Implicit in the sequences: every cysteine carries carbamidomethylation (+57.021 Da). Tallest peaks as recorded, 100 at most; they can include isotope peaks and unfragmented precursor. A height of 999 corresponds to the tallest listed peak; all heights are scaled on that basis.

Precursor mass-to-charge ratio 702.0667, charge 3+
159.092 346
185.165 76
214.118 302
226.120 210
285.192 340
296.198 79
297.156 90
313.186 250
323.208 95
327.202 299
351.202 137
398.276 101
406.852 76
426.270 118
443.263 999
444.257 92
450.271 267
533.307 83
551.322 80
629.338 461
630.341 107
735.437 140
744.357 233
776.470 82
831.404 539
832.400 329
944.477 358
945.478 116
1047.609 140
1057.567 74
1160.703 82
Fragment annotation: 443.263 y4; 629.338 y5; 744.357 y6; 831.404 y7; 944.477 y8; 1057.567 y9; 214.118 b3; 313.186 b4; 426.270 b5; 776.470 b9; 1047.609 b12; 1160.703 b13; 285.192 a4; 398.276 a5; 226.120 internal-PQ; 296.198 internal-PVV; 297.156 internal-PQA; 327.202 internal-GGVL; 351.202 internal-PGPV; 450.271 internal-PGPVV; 551.322 internal-PGPVVT; 159.092 imm. W; 630.341 y5 iso1; 945.478 y8 iso1
Leading candidate: VGGVLPGPVVTALISDWPQAK - almost certain, 99%
Chemical formula: C98H158N24O27; Explained intensity: 87%; Backbone bonds with an ion: 10 of 20; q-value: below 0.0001; Protein: Ribitol dehydrogenase (BruAb2_0912, Q576Y5); Residues: 178-198; Order not fixed by the main ion series: V1-G3, P6-V9, V10-A12, P18-K21

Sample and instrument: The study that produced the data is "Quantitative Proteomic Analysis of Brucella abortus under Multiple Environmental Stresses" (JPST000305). Organism: Brucella abortus. The proteins were cleaved with trypsin. The instrument was Q Exactive.